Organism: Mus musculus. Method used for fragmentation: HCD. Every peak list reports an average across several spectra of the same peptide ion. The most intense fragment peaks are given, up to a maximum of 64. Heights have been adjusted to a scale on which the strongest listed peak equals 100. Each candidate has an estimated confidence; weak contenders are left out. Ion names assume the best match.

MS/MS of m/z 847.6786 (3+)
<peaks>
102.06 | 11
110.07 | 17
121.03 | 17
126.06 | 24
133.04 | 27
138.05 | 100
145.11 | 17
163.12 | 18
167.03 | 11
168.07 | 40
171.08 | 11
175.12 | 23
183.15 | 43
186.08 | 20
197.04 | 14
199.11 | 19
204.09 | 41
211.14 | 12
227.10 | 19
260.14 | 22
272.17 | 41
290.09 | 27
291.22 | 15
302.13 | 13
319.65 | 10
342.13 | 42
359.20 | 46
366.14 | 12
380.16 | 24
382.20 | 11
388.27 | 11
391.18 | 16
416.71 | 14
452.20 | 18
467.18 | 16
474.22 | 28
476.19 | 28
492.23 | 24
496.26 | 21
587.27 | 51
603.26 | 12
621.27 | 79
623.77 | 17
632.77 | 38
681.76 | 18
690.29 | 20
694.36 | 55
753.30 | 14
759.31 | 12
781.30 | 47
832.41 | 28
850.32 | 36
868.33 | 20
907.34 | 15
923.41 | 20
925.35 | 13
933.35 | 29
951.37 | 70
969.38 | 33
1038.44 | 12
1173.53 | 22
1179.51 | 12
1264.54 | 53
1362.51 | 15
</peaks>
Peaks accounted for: 175.12 (y1), 272.17 (y2), 359.20 (y3), 496.26 (y4), 694.36 (y6), 1362.51 (y11), 681.76 (y11(2+)), 260.14 (b1), 492.23 (b3), 621.27 (b4), 781.30 (b5), 868.33 (b6), 969.38 (b7), 1179.51 (b9), 382.20 (y7-H3PO4(2+)), 923.41 (y8-H3PO4), 1038.44 (y9-H3PO4), 1264.54 (y11-H3PO4), 632.77 (y11-H3PO4(2+)), 474.22 (b3-H2O), 603.26 (b4-H2O), 850.32 (b6-H2O), 951.37 (b7-H2O), 753.30 (a5), 183.15 (internal-PL-CO), 199.11 (internal-TP), 211.14 (internal-PL), 227.10 (internal-PE), 342.13 (internal-PED), 102.06 (imm. E), 110.07 (imm. H), 133.04 (imm. C(cam)), 145.11 (tag ion)
Hits: {"(+144.10)-DMTEC(+57.02)STPLPEDC(+57.02)S(+79.97)PTHSPR": "99%"}
Mods: an iTRAQ 4-plex tag on the N-terminus, carbamidomethylation on C5, carbamidomethylation on C13 and phosphorylation on S14
Explained intensity: 58%
From protein: A-kinase anchor protein 13 (Akap13, E9Q394)
Order taken from the database: M2-T3, P8-L9, P10-S14, P15-T16